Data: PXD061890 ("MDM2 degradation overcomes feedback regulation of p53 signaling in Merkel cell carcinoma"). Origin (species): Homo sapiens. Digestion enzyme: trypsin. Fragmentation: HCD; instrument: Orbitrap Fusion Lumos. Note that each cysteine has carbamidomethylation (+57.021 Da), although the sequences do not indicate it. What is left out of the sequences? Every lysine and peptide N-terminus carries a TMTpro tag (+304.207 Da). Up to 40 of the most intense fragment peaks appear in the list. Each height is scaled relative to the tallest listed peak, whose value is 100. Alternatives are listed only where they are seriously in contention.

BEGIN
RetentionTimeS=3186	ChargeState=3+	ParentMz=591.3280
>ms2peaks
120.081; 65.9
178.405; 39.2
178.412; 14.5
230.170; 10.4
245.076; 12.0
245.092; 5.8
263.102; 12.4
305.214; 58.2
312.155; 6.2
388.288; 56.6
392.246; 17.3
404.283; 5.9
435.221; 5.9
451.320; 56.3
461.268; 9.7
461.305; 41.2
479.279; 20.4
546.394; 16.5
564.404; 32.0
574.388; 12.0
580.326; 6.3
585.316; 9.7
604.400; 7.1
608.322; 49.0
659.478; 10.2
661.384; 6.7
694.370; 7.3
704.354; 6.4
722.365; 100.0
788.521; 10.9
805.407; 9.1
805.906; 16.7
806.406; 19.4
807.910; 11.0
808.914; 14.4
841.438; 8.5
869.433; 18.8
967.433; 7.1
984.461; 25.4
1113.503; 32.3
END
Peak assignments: -
Hits: not identified